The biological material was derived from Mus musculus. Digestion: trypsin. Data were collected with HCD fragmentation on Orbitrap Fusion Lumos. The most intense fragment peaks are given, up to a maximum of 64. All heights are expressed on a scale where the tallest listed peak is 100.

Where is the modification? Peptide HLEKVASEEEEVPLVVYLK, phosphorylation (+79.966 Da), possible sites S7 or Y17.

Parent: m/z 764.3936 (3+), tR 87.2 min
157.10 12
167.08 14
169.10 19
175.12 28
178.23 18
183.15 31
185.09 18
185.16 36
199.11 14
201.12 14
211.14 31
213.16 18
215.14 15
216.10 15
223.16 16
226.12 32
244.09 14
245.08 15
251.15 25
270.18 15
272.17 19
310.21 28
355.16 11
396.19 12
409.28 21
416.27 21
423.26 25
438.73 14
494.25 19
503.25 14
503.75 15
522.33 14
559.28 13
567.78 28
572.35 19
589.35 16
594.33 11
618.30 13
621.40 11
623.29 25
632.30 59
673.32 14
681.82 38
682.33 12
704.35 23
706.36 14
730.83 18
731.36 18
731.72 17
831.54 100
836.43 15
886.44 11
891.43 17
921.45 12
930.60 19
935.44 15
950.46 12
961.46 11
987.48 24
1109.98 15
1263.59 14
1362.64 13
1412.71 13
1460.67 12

Looking at y7^2 at 416.27, y3 at 423.26 and y7 at 831.54, the match is with S7, not with Y17. It is on S7, making the peptide HLEKVAS[Phospho]EEEEVPLVVYLK.

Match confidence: 99%
Peak identities:
| m/z | ion |
|---|---|
| 831.54 | y7 |
| 632.30 | b11-H3PO4^2 |
| 681.82 | b12-H3PO4^2 |
| 310.21 | internal-VPL |
| 567.78 | b10-H3PO4^2 |
| 423.26 | y3 |
| 251.15 | b2 |
| 409.28 | internal-VPLV |
| 416.27 | y7^2 |
| 930.60 | y8 |
| 572.35 | internal-PLVVY |
| 730.83 | b12^2 |
| 589.35 | b5-H2O |
| 223.16 | a2 |
| 503.75 | b9-H3PO4^2 isotope |
| 836.43 | b15-H3PO4^2 |
| 503.25 | b9-H3PO4^2 |
| 1263.59 | b11-H3PO4 |
| 438.73 | b8-H3PO4^2 |
| 522.33 | y4 |
| 1362.64 | b12-H3PO4 |
| 621.40 | y5 |